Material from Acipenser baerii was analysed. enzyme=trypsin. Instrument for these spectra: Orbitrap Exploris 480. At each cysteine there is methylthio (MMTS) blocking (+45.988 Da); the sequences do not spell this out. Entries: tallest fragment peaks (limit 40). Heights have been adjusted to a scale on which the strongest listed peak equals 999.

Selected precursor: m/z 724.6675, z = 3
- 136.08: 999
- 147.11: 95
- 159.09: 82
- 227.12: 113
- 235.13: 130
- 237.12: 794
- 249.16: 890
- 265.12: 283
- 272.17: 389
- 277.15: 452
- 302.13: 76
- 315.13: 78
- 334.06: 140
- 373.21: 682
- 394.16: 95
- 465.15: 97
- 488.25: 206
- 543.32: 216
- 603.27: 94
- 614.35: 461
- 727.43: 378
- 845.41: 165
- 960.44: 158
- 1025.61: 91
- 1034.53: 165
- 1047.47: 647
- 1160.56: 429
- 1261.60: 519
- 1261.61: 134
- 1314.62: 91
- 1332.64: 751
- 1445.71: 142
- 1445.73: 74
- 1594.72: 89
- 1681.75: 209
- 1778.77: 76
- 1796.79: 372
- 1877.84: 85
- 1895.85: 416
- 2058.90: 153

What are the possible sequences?
LYVDSCIATLSDNKDSEPR
ID confidence: very strong, 99%
Other possibilities: none

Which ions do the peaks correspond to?
272.17 y2, 488.25 y4, 603.27 y5, 845.41 y7, 960.44 y8, 1047.47 y9, 1160.56 y10, 1261.60 y11, 1332.64 y12, 1445.71 y13, 1594.72 y14, 1681.75 y15, 1796.79 y16, 1895.85 y17, 2058.90 y18, 277.15 b2, 1314.62 y12-H2O, 1778.77 y16-H2O, 1877.84 y17-H2O, 249.16 a2, 302.13 int VDS, 373.21 int ATLS, 465.15 int DSCI, 136.08 Imm-Y

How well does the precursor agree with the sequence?
Computed m/z 724.6698, giving -3.1 ppm error.

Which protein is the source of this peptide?
Zona pellucida sperm-binding protein 3 (EOD39_13615, A0A444UI73, Acipenser ruthenus), residues 234 to 252 (not unique: other genes encoding it, 1).

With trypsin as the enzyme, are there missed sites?
1 missed: after K14.

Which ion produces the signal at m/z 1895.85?
The m/z 1895.85 peak is y17, meaning the last 17 residues (VDSCIATLSDNKDSEPR), charge 1+.